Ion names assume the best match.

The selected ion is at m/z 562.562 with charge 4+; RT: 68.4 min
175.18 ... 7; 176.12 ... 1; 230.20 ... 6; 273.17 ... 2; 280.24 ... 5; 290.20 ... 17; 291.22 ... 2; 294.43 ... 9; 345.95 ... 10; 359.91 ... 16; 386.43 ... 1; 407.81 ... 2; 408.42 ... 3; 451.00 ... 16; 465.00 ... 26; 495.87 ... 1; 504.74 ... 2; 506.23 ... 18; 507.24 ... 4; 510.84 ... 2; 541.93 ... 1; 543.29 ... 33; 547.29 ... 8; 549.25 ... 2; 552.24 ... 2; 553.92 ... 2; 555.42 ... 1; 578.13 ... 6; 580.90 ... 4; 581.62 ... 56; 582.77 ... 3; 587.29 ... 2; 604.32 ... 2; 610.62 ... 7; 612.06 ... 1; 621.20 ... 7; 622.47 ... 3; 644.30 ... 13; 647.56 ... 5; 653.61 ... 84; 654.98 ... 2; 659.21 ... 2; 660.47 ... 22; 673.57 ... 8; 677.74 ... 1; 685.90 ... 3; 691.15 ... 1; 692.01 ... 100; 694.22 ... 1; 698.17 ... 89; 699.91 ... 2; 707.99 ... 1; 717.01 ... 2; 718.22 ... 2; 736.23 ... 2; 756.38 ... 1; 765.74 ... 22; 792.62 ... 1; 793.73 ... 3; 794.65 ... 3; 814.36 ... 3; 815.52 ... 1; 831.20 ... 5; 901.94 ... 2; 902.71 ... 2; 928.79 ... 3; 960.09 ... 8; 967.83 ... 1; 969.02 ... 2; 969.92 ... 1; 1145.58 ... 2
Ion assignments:
* 175.18 = y1
* 290.20 = y2
* 506.23 = y4
* 621.20 = y5
* 736.23 = y6
* 547.29 = y7²⁺
* 660.47 = y9²⁺
* 717.01 = y10²⁺
* 765.74 = y11²⁺
* 831.20 = y12²⁺
* 587.29 = b1
* 294.43 = b1²⁺
* 928.79 = b4
* 465.00 = b4²⁺
* 578.13 = b6²⁺
* 814.36 = b8²⁺
* 543.29 = b8³⁺
* 581.62 = b9³⁺
* 653.61 = b11³⁺
* 692.01 = b12³⁺
* 273.17 = y2-NH3
* 359.91 = b2²⁺ or y6-H2O²⁺
* 507.24 = y4 iso1
First choice: (tmt)-K(tmt)MPLPEK(tmt)DDSEDR, probability 99%
Modifications: a TMT 6/10/11-plex tag on the N-terminus, a TMT 6/10/11-plex tag on K1 and a TMT 6/10/11-plex tag on K7
Chemical formula: C88[13C]12H166N21[15N]3O31S
Intensity explained: 66%
Backbone bonds with an ion: 10 of 12
From protein: Lupus La protein (PAPYR_6910, A0ABQ8UE43)
Protein positions: 98-110
Organism: Paratrimastix pyriformis
Order taken from the database: P5-E6, S10-E11

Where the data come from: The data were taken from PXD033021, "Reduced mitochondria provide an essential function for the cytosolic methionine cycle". Origin (species): Paratrimastix pyriformis. For digestion, trypsin was used. Which instrument and fragmentation? Orbitrap Fusion and CID. The fragment scans are low resolution (about ±0.5 m/z).